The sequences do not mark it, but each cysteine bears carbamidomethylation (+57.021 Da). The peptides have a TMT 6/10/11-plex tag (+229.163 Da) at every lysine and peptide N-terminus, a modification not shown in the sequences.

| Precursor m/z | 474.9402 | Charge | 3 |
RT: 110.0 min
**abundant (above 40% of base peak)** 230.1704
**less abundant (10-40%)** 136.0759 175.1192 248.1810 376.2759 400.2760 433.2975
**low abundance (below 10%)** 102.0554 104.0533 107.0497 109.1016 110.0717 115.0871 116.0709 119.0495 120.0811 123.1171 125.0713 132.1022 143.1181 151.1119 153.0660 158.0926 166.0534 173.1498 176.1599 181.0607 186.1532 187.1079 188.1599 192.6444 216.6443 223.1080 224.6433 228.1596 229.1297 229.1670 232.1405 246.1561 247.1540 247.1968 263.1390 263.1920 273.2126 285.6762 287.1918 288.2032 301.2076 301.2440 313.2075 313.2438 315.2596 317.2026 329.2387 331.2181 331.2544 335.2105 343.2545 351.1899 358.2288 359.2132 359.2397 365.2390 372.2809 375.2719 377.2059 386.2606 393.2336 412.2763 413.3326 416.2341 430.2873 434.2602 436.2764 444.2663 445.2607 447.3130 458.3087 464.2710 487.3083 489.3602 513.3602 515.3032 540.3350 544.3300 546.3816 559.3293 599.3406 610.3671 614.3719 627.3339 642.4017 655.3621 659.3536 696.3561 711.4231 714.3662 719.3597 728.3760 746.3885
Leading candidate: YAYSYGIK
Confidence: 0.99
Modified residues: only the fixed ones
Molecular formula: C63[13C]8H105N11[15N]2O17
Monoisotopic mass: 1421.7960 Da
Mass error: +1.9 ppm
Matched intensity: 40%
Bond coverage: 7 of 7
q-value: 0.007
Order not shown by the fragments: none
Fragment ions: 376.2759 y1 | 489.3602 y2 | 546.3816 y3 | 393.2336 b1 | 464.2710 b2 | 627.3339 b3 | 714.3662 b4 | 696.3561 b4-18 | 365.2390 a1 | 436.2764 a2 | 599.3406 a3 | 136.0759 imm. Y | 230.1704 whole tag

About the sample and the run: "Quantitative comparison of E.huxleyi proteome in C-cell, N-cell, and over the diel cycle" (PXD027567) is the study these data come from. The sample material stems from Emiliania huxleyi. Peptides were generated by digestion with trypsin. Acquired on Q Exactive HF with HCD.